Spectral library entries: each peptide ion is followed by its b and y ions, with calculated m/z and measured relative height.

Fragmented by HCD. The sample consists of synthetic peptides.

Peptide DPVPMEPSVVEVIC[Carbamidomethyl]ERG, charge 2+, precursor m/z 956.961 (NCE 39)
213.087	90.0 "b2"
232.140	20.0 "y2"
312.155	27.0 "b3"
361.183	9.0 "y3"
409.208	11.0 "b4"
521.214	18.0 "y4"
540.249	2.0 "b5"
622.819	2.0 "y11++"
634.298	24.0 "y5"
733.366	38.0 "y6"
862.409	33.0 "y7"
961.477	41.0 "y8"
1060.546	10.0 "y9"
1147.578	16.0 "y10"
1244.630	100.0 "y11"
1373.673	10.0 "y12"
1504.713	3.0 "y13"
1601.766	6.0 "y14"

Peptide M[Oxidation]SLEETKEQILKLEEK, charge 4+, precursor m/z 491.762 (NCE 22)
276.155	28.6 "y2"
453.601	100.0 "y11+++"
496.615	42.8 "y12+++"
539.630	57.1 "y13+++"
563.631	14.3 "b14+++"
577.324	57.1 "y14+++"
606.335	85.7 "y15+++"

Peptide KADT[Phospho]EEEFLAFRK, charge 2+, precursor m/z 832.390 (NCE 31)
147.113	34.2 "y1"
200.139	32.9 "b2"
303.214	17.7 "y2"
315.166	87.3 "b3"
450.282	27.8 "y3"
521.319	63.3 "y4"
634.404	53.2 "y5"
732.824	20.3 "y11++"
754.266	22.8 "b6"
759.337	19.0 "b12++"
768.343	87.3 "y12++"
781.472	53.2 "y6"
910.515	72.1 "y7"
1039.557	100.0 "y8"
1168.600	87.3 "y9"

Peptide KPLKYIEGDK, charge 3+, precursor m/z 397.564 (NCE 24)
147.113	8.0 "y1"
226.155	2.0 "b2"
262.140	2.0 "y2"
281.148	2.0 "y5++"
315.702	2.0 "b5++"
319.161	11.0 "y3"
339.239	6.0 "b3"
362.679	3.0 "y6++"
372.244	3.0 "b6++"
426.727	6.0 "y7++"
448.204	19.0 "y4"
467.334	3.0 "b4"
483.269	7.0 "y8++"
522.790	8.0 "b9++"
531.795	100.0 "y9++"
561.288	9.0 "y5"
630.397	2.0 "b5"
724.351	10.0 "y6"
852.446	11.0 "y7"
965.530	4.0 "y8"

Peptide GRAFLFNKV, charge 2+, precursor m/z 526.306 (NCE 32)
118.086	5.0 "y1"
214.130	7.0 "b2"
246.181	35.0 "y2"
285.167	3.0 "b3"
360.224	8.0 "y3"
432.235	19.0 "b4"
467.767	4.0 "b8++"
507.293	3.0 "y4"
545.319	77.0 "b5"
692.388	95.0 "b6"
806.431	100.0 "b7"
934.526	7.0 "b8"

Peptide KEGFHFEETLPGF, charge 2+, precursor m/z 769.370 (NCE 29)
166.086	2.0 "y1"
223.108	4.0 "y2"
320.160	100.0 "y3"
433.245	3.0 "y4"
502.727	2.0 "b8++"
553.251	4.0 "b9++"
599.294	3.0 "b5"
609.793	5.0 "b10++"
658.320	2.0 "b11++"
686.830	2.0 "b12++"
746.362	2.0 "b6"
875.405	2.0 "b7"
1004.447	2.0 "b8"
1105.495	7.0 "b9"
1218.579	34.0 "b10"

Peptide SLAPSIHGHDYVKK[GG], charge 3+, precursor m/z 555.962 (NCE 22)
201.123	31.0 "b2"
261.156	2.0 "y1"
272.160	15.0 "b3"
389.251	1.0 "y2"
549.278	3.0 "y8++"
649.336	4.0 "y10++"
651.382	1.0 "y4"
697.862	100.0 "y11++"
733.381	87.0 "y12++"
789.923	1.0 "y13++"

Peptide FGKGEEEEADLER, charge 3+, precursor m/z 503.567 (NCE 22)
175.119	7.0 "y1"
205.097	3.0 "b2"
209.126	2.0 "y3++"
266.640	5.0 "y4++"
302.158	20.0 "y5++"
304.162	22.0 "y2"
324.653	11.0 "b6++"
333.192	4.0 "b3"
366.680	8.0 "y6++"
389.174	41.0 "b7++"
417.246	34.0 "y3"
431.201	6.0 "y7++"
453.696	81.0 "b8++"
489.214	38.0 "b9++"
519.256	9.0 "b5"
532.273	92.0 "y4"
546.728	24.0 "b10++"
603.310	100.0 "y5"
648.299	21.0 "b6"
652.802	4.0 "y11++"
667.791	1.0 "b12++"
681.313	21.0 "y12++"
732.352	36.0 "y6"
777.341	28.0 "b7"
861.395	4.0 "y7"
906.384	19.0 "b8"
977.421	2.0 "b9"
1092.448	2.0 "b10"

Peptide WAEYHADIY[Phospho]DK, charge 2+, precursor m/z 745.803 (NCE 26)
147.113	53.0 "y1"
258.124	48.0 "b2"
262.140	32.0 "y2"
387.166	47.0 "b3"
471.192	10.0 "y7++"
505.169	45.0 "y3"
550.230	11.0 "b4"
552.724	28.0 "y8++"
617.245	100.0 "y9++"
618.253	48.0 "y4"
652.763	72.0 "y10++"
687.289	54.0 "b5"
733.280	37.0 "y5"
758.326	9.0 "b6"
804.318	89.0 "y6"
873.353	31.0 "b7"
941.376	91.0 "y7"
986.437	32.0 "b8"
1104.440	61.0 "y8"
1233.482	34.0 "y9"
1344.493	44.0 "b10"

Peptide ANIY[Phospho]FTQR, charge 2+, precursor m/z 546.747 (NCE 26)
175.119	10.0 "y1"
186.087	68.0 "b2"
299.171	13.0 "b3"
303.178	9.0 "y2"
404.225	18.0 "y3"
454.207	78.0 "y6++"
511.229	14.0 "y7++"
542.201	9.0 "b4"
551.294	68.0 "y4"
689.269	2.0 "b5"
790.317	1.0 "b6"
794.323	100.0 "y5"
907.407	44.0 "y6"
918.376	1.0 "b7"
1021.450	1.0 "y7"

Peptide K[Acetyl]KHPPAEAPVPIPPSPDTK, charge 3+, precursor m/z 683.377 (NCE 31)
147.113	2.0 "y1"
248.160	11.0 "y2"
371.193	35.0 "y7++"
415.730	1.0 "b7++"
436.267	2.0 "b3"
451.248	14.0 "b8++"
460.240	5.0 "y4"
476.261	3.0 "y9++"
499.775	38.0 "b9++"
533.319	4.0 "b4"
547.272	2.0 "y5"
549.309	22.0 "b10++"
597.835	11.0 "b11++"
644.325	9.0 "y6"
654.377	5.0 "b12++"
701.409	1.0 "b6"
741.378	100.0 "y7"
830.452	5.0 "b7"
854.462	7.0 "y8"
901.489	19.0 "b8"
951.515	35.0 "y9"
1097.610	23.0 "b10"
1147.636	2.0 "y11"
1307.747	5.0 "b12"

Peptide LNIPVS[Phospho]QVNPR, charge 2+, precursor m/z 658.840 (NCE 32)
175.119	14.6 "y1"
228.134	100.0 "b2"
272.172	20.7 "y2"
341.218	4.9 "b3"
386.215	8.5 "y3"
488.734	53.7 "y8++"
545.276	8.5 "y9++"
613.342	6.1 "y5"
780.340	11.0 "y6"
976.461	29.3 "y8"
1142.561	2.4 "b10"

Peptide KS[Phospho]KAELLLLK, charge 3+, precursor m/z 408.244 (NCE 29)
147.113	100.0 "y1"
243.686	7.0 "y4++"
260.197	82.6 "y2"
300.228	3.5 "y5++"
369.183	4.7 "b6++"
373.281	66.3 "y3"
425.725	5.8 "b7++"
486.365	62.8 "y4"
599.449	29.1 "y5"
728.492	18.6 "y6"
799.529	33.7 "y7"
850.443	8.1 "b7"